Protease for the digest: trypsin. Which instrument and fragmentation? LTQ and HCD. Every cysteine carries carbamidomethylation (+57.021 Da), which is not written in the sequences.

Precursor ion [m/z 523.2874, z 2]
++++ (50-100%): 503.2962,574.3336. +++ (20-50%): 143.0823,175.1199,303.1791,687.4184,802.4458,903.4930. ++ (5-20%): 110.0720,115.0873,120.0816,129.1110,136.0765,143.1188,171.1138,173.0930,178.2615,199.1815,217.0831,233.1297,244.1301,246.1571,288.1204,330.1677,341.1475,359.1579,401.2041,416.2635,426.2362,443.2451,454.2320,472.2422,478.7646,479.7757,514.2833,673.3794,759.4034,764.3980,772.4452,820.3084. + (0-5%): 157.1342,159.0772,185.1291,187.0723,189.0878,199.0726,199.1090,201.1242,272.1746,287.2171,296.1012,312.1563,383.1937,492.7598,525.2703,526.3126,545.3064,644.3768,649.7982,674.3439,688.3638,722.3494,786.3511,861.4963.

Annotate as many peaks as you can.
175.1199 is y1, 246.1571 is y2, 303.1791 is y3, 416.2635 is y4, 503.2962 is y5, 574.3336 is y6, 687.4184 is y7, 802.4458 is y8, 903.4930 is y9, 143.0823 is b2, 244.1301 is b3, 359.1579 is b4, 472.2422 is b5, 443.2451 is y9-H2O++, 478.7646 is y10-H2O++, 341.1475 is b4-H2O, 454.2320 is b5-H2O, 525.2703 is b6-H2O, 115.0873 is a2, 514.2833 is precursor-H2O++, 143.1188 is IG-CO internal, 157.1342 is LA-CO internal, 159.0772 is AS internal, 171.1138 is IG internal, 173.0930 is AT internal, 185.1291 is LA internal, 189.0878 is TD-CO internal, 199.0726 is TD-H2O internal, 201.1242 is SI internal, 217.0831 is TD internal, 288.1204 is ATD internal, 312.1563 is TDL-H2O internal, 330.1677 is TDL internal, 401.2041 is ATDL internal

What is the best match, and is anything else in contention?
{"AATDLASIGAR": 0.99}

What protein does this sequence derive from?
Probable oxidoreductase protein (RHE_CH03691, Q2K3Z0), residues 47 to 57.